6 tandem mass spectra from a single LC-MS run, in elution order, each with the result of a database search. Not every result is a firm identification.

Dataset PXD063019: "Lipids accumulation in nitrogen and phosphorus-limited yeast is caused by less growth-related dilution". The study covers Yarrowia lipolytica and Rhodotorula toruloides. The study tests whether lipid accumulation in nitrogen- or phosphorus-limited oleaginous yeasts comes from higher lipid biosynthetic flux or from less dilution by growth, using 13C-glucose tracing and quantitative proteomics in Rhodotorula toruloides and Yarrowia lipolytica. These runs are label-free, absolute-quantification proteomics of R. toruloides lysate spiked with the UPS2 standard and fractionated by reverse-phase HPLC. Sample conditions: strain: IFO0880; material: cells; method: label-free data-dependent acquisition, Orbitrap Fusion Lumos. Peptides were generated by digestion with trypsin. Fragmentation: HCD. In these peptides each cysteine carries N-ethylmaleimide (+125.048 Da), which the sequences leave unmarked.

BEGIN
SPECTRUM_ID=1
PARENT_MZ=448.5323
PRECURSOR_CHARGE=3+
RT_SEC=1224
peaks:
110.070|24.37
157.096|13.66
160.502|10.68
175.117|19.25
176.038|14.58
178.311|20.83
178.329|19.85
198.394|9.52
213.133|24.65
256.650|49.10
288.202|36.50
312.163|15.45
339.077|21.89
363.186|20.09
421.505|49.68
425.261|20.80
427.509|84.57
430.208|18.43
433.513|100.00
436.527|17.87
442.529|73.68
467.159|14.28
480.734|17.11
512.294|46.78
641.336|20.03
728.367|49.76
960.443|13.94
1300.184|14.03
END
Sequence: CH(+15.99)TMSESHLR selected as M+2 [0.90]
Bond coverage: 8 of 9
Annotated peaks:
728.367	y6
256.650	y4²⁺
512.294	y4
288.202	y2
213.133	y3²⁺
110.070	Imm-H
425.261	y3
641.336	y5
175.117	y1
430.208	y7²⁺
480.734	y8²⁺
312.163	y5-H2O²⁺

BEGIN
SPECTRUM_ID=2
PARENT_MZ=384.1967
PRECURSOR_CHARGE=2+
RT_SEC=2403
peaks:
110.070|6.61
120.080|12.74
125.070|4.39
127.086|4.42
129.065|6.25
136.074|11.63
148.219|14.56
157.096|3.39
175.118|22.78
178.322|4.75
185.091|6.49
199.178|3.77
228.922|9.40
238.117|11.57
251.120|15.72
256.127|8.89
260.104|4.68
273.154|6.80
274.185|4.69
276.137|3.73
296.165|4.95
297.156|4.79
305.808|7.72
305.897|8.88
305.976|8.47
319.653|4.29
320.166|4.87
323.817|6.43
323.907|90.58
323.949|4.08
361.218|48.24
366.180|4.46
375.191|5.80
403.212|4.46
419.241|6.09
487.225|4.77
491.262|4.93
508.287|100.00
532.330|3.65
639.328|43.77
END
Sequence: GAMFSVR [0.98]
Bond coverage: 5 of 6
Annotated peaks:
508.287	y4
361.218	y3
639.328	y5
175.118	y1
120.080	Imm-F
129.065	b2
375.191	prec-H2O²⁺
491.262	y4-NH3
320.166	y5²⁺
274.185	y2
260.104	b3

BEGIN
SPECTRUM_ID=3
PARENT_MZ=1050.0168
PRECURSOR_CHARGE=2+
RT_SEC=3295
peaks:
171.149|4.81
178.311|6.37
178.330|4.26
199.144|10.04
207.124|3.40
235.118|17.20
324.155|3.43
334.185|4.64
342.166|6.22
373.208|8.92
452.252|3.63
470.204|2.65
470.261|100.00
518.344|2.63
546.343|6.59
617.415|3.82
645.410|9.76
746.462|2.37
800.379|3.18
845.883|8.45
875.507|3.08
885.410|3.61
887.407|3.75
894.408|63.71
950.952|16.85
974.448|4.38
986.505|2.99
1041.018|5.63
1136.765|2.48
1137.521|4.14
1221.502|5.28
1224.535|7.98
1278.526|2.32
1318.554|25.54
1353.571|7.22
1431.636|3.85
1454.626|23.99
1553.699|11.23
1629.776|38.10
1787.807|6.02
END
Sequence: VVLPHVTESYSSSQDPPEK [0.99]
Bond coverage: 12 of 18
Annotated peaks:
470.261	y4
894.408	y16²⁺
1629.776	b15
1454.626	y13
235.118	int PH
950.952	y17²⁺
1553.699	y14
199.144	b2
645.410	b6
373.208	y3
845.883	y15²⁺
1224.535	y11
1353.571	y12
546.343	b5
1787.807	y16
1041.018	prec-H2O²⁺
171.149	a2
334.185	int PHV
974.448	y9
617.415	a6
887.407	y8
452.252	y4-H2O
885.410	y16-H2O²⁺
324.155	int PPE
207.124	int PH-CO
800.379	y7
875.507	b8
518.344	a5
746.462	b7

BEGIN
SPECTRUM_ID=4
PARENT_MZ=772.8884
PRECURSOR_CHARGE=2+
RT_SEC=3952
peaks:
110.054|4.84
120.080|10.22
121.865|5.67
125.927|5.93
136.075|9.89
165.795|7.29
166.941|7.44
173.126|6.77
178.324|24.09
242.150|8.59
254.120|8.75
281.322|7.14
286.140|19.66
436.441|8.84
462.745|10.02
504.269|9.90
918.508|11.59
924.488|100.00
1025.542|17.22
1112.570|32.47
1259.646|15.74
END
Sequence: DGIFSTPAVSH(+15.99)EIR [0.35]
Annotated peaks:
924.488	y8
1112.570	y10
286.140	b3
1025.542	y9
1259.646	y11
120.080	Imm-F
462.745	y8²⁺
504.269	y9-H2O²⁺

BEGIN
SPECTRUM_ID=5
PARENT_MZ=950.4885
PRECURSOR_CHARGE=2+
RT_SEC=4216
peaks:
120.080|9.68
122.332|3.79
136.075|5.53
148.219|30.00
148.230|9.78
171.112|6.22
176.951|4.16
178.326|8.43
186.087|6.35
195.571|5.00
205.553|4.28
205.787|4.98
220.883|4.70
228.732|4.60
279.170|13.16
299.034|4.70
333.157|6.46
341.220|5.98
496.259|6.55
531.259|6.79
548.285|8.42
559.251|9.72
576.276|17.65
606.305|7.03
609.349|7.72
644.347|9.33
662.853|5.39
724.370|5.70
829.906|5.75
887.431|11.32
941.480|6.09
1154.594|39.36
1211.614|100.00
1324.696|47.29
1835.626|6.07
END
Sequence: GYQNLIGPGLYDIHSPR [0.90]
Bond coverage: 7 of 16
Annotated peaks:
1211.614	y11
1324.696	y12
1154.594	y10
576.276	b5
887.431	y7
559.251	b5-NH3
548.285	a5
609.349	y5
606.305	y11²⁺
496.259	y4
171.112	int IG
941.480	prec-H2O²⁺
341.220	int NLI
724.370	y6
136.075	Imm-Y
662.853	y12²⁺

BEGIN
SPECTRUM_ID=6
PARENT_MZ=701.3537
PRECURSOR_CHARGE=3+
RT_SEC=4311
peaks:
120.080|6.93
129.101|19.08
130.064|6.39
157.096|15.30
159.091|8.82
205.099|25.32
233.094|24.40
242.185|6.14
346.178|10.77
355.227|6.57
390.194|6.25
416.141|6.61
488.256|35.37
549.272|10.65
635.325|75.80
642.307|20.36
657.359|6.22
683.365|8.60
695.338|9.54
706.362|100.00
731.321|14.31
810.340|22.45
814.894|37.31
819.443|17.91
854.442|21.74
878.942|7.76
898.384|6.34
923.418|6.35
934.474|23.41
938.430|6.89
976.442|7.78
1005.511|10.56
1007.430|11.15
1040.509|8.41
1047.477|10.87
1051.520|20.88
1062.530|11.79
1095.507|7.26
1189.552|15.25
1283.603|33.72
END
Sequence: TMLKPPGEWGADIAFGNAAR [0.99]
Bond coverage: 11 of 19
Annotated peaks:
706.362	y7
635.325	y6
814.894	y16²⁺
488.256	y5
1283.603	b12
205.099	a2
233.094	b2
934.474	y9
854.442	b8
1051.520	prec²⁺
642.307	b12²⁺
819.443	y8
1062.530	y11
346.178	b3
549.272	b10²⁺
1005.511	y10
159.091	Imm-W
1040.509	b9
878.942	y17²⁺
120.080	Imm-F
242.185	int LK